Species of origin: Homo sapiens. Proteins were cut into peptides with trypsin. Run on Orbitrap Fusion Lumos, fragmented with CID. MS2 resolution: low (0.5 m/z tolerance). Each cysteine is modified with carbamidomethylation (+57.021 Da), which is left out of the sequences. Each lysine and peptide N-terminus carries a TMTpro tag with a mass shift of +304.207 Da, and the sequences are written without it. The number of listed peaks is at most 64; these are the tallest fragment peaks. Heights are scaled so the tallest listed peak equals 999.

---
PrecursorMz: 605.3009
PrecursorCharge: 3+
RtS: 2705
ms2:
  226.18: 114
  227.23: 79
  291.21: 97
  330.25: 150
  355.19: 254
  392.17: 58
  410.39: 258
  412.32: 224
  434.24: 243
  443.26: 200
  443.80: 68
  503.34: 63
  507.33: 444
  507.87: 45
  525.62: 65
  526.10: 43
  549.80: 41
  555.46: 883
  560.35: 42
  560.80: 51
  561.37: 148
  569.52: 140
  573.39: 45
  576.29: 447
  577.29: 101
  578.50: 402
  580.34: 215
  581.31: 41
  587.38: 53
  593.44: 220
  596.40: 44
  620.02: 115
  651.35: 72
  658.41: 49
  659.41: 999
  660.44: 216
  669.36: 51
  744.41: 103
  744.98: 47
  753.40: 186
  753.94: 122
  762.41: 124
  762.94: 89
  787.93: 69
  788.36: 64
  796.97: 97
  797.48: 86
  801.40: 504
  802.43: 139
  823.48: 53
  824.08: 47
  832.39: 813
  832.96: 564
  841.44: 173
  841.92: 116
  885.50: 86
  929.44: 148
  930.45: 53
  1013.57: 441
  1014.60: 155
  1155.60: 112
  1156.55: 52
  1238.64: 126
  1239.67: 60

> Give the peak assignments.
291.21 (y3), 330.25 (b3 2+), 392.17 (y4), 434.24 (b1), 443.26 (b5 2+), 503.34 (a2), 507.33 (b6 2+), 576.29 (y6), 577.29 (y6 M+1), 620.02 (b8 2+), 659.41 (b3), 660.44 (b3 M+1), 753.40 (b11-H2O 2+), 762.41 (b11 2+), 796.97 (b12-H2O 2+), 801.40 (y8), 802.43 (y8 M+1), 832.39 (b13-H2O 2+), 841.44 (b13 2+), 885.50 (b5), 929.44 (y9), 930.45 (y9 M+1), 1013.57 (b6), 1014.60 (b6 M+1), 1155.60 (y11), 1156.55 (y11 M+1), 1238.64 (b8), 1239.67 (b8 M+1)

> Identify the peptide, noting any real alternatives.
#1 EPQPEQPQPSTSAN, 99%

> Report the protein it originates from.
ATP-dependent RNA helicase DDX24 (DDX24, Q9GZR7), residues 846 to 859.

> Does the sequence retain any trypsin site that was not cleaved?
No, none.